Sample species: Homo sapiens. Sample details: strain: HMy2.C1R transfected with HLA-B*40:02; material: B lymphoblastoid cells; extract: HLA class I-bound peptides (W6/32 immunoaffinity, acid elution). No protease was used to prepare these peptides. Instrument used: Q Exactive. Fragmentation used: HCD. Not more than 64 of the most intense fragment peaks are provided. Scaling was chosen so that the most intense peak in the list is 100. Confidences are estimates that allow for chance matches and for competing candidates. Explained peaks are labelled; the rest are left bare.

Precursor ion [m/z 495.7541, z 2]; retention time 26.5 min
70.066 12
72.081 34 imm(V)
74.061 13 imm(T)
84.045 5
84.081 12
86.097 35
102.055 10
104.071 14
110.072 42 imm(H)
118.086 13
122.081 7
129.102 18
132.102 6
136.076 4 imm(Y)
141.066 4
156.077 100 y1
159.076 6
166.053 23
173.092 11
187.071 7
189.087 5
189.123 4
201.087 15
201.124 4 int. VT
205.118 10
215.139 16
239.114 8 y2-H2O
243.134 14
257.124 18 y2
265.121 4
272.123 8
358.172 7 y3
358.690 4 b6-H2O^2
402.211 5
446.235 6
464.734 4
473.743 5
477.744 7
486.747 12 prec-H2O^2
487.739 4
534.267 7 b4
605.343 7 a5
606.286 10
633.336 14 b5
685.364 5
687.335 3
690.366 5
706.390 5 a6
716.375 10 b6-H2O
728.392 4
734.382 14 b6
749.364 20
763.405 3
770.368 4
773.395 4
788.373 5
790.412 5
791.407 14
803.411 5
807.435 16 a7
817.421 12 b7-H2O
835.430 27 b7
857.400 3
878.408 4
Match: RDVYVTTH
Match confidence: 99%
Not ruled out: none
PTMs: none; Elemental formula: C43H67N13O14; Precursor mass error: +0.6 ppm; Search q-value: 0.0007; Source protein: E3 ubiquitin-protein ligase RNF4 (RNF4, P78317); Taxon: Homo sapiens; Observed mass: 989.494 Da; Order taken from the database: R1-Y4